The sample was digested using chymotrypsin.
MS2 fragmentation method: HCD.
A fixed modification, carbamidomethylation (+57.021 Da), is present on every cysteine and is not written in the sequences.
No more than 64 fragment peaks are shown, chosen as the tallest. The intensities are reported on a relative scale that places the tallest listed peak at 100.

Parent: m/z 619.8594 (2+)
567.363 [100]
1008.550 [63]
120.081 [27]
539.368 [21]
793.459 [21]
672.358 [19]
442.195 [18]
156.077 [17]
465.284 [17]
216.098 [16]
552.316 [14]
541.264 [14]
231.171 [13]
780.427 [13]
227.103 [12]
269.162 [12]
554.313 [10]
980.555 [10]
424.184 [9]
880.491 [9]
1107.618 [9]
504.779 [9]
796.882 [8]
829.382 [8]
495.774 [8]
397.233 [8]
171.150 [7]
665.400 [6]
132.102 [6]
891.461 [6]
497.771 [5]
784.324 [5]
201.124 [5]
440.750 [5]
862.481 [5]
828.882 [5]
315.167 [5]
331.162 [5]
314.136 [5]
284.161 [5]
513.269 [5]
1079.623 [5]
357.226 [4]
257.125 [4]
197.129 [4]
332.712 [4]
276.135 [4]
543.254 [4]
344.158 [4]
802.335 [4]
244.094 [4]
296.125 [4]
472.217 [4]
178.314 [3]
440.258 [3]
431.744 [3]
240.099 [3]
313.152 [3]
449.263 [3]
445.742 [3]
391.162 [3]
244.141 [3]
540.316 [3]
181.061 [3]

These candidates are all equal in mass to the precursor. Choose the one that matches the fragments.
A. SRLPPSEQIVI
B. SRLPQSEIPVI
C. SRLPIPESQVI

Answer: C
Ion matches (b and y): 8 for A, 8 for B and 15 for C.

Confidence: 99%
Fragment matches: y1 132.102, internal SQ 216.098, internal PE 227.103, y2 231.171, b2 244.141, internal PES-H2O 296.125, internal PES 314.136, internal SQV 315.167, b6++ 332.712, b3 357.226, b7++ 397.233, b8-H2O++ 431.744, b8++ 440.750, internal PESQ 442.195, b9-H2O++ 495.774, b9++ 504.779, a5 539.368, internal PESQV 541.264, b10++ 554.313, b5 567.363, y6 672.358, b7 793.459, b8-H2O 862.481, b8 880.491, a9 980.555, b9 1008.550, a10 1079.623, b10 1107.618